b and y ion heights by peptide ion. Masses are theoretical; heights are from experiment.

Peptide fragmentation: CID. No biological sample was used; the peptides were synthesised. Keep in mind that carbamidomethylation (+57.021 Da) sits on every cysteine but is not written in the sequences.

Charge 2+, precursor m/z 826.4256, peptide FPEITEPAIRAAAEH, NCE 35
245.128 20 b2
285.119 10 y2
356.156 50 y3
374.171 100 b3
427.194 10 y4
468.257 20 y9++
487.255 70 b4
498.231 20 y5
583.302 20 y11++
588.303 30 b5
639.844 120 y12++
654.332 130 y6
684.370 30 b13++
704.365 130 y13++
717.345 180 b6
748.891 140 b14++
752.891 270 y14++
767.416 40 y7
838.453 30 y8
885.435 10 b8
935.506 999 y9
998.519 30 b9
1064.548 200 y10
1154.620 40 b10
1165.596 420 y11
1225.658 20 b11
1278.680 100 y12
1296.695 80 b12
1367.732 90 b13
1407.723 50 y13
1496.774 240 b14

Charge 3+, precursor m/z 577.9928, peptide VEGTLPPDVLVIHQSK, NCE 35
229.118 90 b2
387.187 10 b4
462.287 20 y8++
500.271 50 b5
568.327 20 y10++
616.854 250 y11++
673.396 140 y12++
723.919 40 y13++
752.430 999 y14++
816.951 70 y15++

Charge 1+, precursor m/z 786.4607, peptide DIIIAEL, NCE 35
229.118 20 b2
342.202 130 b3
445.266 80 y4
455.286 220 b4
526.324 340 b5
558.350 50 y5
655.366 999 b6

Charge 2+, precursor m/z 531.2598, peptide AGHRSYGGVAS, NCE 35
177.087 20 y2
393.686 40 b8++
422.226 10 b4
443.220 569 b9++
467.230 60 y9++
478.738 999 b10++
509.258 10 b5
672.321 30 b6
729.343 20 b7
786.364 40 b8
796.395 20 y8
885.433 90 b9

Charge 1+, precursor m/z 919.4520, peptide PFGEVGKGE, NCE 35
302.150 40 b3
333.177 20 y3
390.198 110 y4
431.193 220 b4
489.267 180 y5
530.261 330 b5
587.282 170 b6
618.309 30 y6
675.331 250 y7
715.377 999 b7
772.399 470 b8
822.399 60 y8

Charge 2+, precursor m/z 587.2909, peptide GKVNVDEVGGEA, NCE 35
186.124 60 b2
219.098 30 y2
276.119 50 y3
285.192 60 b3
333.140 220 y4
399.235 110 b4
421.224 10 b8++
432.209 260 y5
449.735 30 b9++
478.246 30 b10++
498.303 699 b5
542.767 999 b11++
558.780 90 y11++
561.251 100 y6
613.330 130 b6
676.278 589 y7
742.373 310 b7
775.347 120 y8
841.441 859 b8
889.390 90 y9
898.463 180 b9
955.484 160 b10
988.458 80 y10
1084.527 20 b11

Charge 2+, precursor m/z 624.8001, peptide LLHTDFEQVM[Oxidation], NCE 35
227.175 10 b2
265.122 330 y2
364.234 50 b3
393.180 90 y3
428.714 10 b7++
465.282 30 b4
492.743 130 b8++
511.716 20 y8++
522.223 100 y4
542.277 280 b9++
568.258 30 y9++
580.309 60 b5
669.291 40 y5
727.377 350 b6
784.318 20 y6
856.420 220 b7
885.366 30 y7
984.479 579 b8
1022.425 40 y8
1083.547 999 b9

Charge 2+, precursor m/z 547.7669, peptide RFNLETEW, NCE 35
205.097 350 y1
304.177 10 b2
334.140 50 y2
418.220 30 b3
435.187 130 y3
445.722 30 b7++
531.304 100 b4
564.230 50 y4
660.346 230 b5
677.314 20 y5
761.394 160 b6
890.437 999 b7

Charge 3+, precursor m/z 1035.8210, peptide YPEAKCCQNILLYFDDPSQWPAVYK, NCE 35
310.176 80 y2
390.166 40 b3
409.245 30 y3
455.183 40 b7++
461.203 30 b4
480.282 40 y4
489.756 20 y8++
519.213 20 b8++
538.282 80 y9++
576.234 50 b9++
577.334 619 y5
589.298 50 b5
595.796 30 y10++
632.776 30 b10++
689.318 150 b11++
726.843 70 y12++
745.860 130 b12++
749.329 60 b6
763.414 360 y6
808.375 90 y13++
827.392 260 b13++
864.917 60 y14++
891.472 90 y7
900.926 250 b14++
909.359 30 b7
921.459 30 y15++
958.440 410 b15++
978.001 40 y16++
978.504 140 y8
1015.953 999 b16++
1064.479 40 b17++
1075.557 579 y9
1099.052 60 y18++
1107.995 60 b18++
1151.461 70 b9
1172.025 270 b19++
1179.067 30 y19++
1190.584 290 y10
1259.083 30 y20++
1264.545 260 b10
1305.611 330 y11
1313.591 50 b21++
1323.130 20 y21++
1349.109 70 b22++
1377.629 100 b11
1398.643 460 b23++
1452.679 370 y12
1471.696 70 y24++
1490.713 90 b12
1615.743 170 y13
1653.776 30 b13
1728.827 40 y14
1841.911 40 y15

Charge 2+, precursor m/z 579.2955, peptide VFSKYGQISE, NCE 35
235.092 200 y2
247.144 190 b2
334.176 50 b3
348.177 70 y3
456.227 40 y8++
462.271 120 b4
476.235 40 y4
505.769 500 b9++
529.761 70 y9++
533.257 50 y5
625.334 70 b5
682.356 50 b6
696.320 180 y6
810.414 170 b7
824.415 90 y7
911.447 999 y8
923.499 390 b8
1010.531 230 b9
1058.515 40 y9

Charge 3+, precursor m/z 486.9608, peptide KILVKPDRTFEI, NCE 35
227.673 20 b4++
242.186 20 b2
355.270 10 b3
390.698 10 y6++
397.760 20 b7++
439.224 160 y7++
454.339 50 b4
475.811 130 b8++
503.272 70 y8++
552.806 50 y9++
582.434 60 b5
599.869 100 b10++
609.348 579 y10++
664.390 370 b11++
665.890 999 y11++
780.389 20 y6
877.441 220 y7
1005.536 20 y8

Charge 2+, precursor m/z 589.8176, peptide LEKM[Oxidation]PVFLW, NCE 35
205.097 460 y1
243.134 180 b2
318.181 370 y2
357.696 20 b6++
371.229 50 b3
431.231 30 b7++
465.250 360 y3
468.754 20 y7++
487.773 400 b8++
518.264 260 b4
533.276 50 y8++
564.318 10 y4
661.371 290 y5
714.385 659 b6
808.406 120 y6
861.454 529 b7
936.501 569 y7
974.538 999 b8
1065.544 40 y8

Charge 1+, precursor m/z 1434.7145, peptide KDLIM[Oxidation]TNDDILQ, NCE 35
470.297 10 b4
617.333 30 b5
718.380 30 b6
818.389 20 y7
832.423 40 b7
947.450 190 b8
965.424 50 y8
1062.477 300 b9
1078.509 20 y9
1175.561 490 b10
1191.593 20 y10
1288.645 999 b11
1306.620 30 y11